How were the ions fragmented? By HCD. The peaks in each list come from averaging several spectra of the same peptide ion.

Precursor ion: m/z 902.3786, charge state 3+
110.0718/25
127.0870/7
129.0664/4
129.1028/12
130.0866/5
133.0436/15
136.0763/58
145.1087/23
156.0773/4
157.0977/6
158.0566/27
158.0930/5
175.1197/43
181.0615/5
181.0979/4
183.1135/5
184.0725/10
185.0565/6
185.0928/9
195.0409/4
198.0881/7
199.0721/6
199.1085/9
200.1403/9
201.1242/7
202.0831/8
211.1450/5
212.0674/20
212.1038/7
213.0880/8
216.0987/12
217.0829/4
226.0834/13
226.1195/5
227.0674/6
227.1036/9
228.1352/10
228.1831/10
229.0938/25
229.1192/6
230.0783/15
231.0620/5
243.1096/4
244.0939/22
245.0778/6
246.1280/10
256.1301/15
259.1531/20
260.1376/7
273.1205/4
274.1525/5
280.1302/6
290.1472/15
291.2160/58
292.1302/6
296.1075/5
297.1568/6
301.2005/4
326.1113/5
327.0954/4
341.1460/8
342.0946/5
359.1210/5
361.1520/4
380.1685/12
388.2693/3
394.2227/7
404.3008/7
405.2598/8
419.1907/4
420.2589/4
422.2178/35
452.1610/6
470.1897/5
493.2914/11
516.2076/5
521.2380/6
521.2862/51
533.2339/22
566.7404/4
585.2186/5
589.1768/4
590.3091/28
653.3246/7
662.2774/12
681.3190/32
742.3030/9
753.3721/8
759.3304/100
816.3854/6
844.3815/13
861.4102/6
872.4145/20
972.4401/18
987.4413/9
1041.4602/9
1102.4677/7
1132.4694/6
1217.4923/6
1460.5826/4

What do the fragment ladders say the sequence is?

From precursor m/z 902.3786 and charge 3+, the neutral mass comes to 2704.114 Da.

y fragments, read from the C-terminus, starting with one water and one proton (19.018):
y1 175.1197: +156.1019 = R
y2 290.1472: +115.0275 = D
y3 419.1907: +129.0435 = E
y4 533.2339: +114.0432 = N
y5 662.2774: +129.0435 = E
y6 759.3304: +97.0530 = P
y7 872.4145: +113.0841 = L/I
y8 987.4413: +115.0268 = D
y9 1102.4677: +115.0264 = D
y10 1217.4923: +115.0246 = D
y12 1460.5826: +243.0903 = a gap that may be D + Q, or E + N, or G + W (this step gives no order)
Whole peptide (MH+) minus the last y ion: 1244.54 = a gap, not read here

b ladder, read from the N-terminal end, beginning with a proton (1.007):
b1 259.1531: +258.1458 = N with the terminal +144.10
b2 422.2178: +163.0647 = Y
b3 521.2862: +99.0684 = V
b ion 681.3190: +160.0328 = a gap that may be C + G (this step gives no order)
b ion 844.3815: +163.0625 = Y
b ion 972.4401: +128.0586 = Q
b ion 1132.4694: +160.0293 = a gap that may be C + G (this step gives no order)

Given the precursor mass, the b ion at 1132.4694 and the y ion at 1460.5826 break bonds that are 113.08 apart: L/I

Combined: [+144.1021]-NYV(160.0328 Da)YQ(160.0293 Da)L(243.0903 Da)DDDLPENEDR. These steps give only the mass of each gap. L stands for leucine or isoleucine, which have the same mass.

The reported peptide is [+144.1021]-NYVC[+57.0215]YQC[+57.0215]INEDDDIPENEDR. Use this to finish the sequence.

C[+57.0215] weighs 160.031, for the gap of 160.0328.
C[+57.0215] weighs 160.031, for the gap of 160.0293.
NE weighs 243.086, for the gap of 243.0903.
The peptide's calculated mass is 2704.114 Da.

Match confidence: 0.99
Peak identities: immonium C(cam) 133.0436 | immonium Y 136.0763 | intact tag 145.1087 | y1-NH3 158.0930 | y1 175.1197 | int. PE-CO 199.1085 | int. IN-CO 200.1403 | int. DI-CO 201.1242 | int. IP 211.1450 | int. NE-CO 216.0987 | int. ED-CO 217.0829 | int. NE-H2O 226.0834 | int. ED-H2O 227.0674 | int. PE 227.1036 | int. IN 228.1352 | int. DI 229.1192 | int. DD 231.0620 | int. NE 244.0939 | int. ED 245.0778 | b1 259.1531 | y2-NH3 273.1205 | y2 290.1472 | int. YQ 292.1302 | int. PEN 341.1460 | int. NED 359.1210 | y6++ 380.1685 | a2 394.2227 | y3 419.1907 | b2 422.2178 | int. C[+57.0215]YQ 452.1610 | int. PENE 470.1897 | a3 493.2914 | y4-NH3 516.2076 | b3 521.2862 | y4 533.2339 | int. PENED 585.2186 | a4 653.3246 | y5 662.2774 | b4 681.3190 | y6-NH3 742.3030 | y6 759.3304 | a5 816.3854 | b5 844.3815 | y7 872.4145 | b6 972.4401 | y8 987.4413 | y9 1102.4677 | b7 1132.4694 | y10 1217.4923 | y12 1460.5826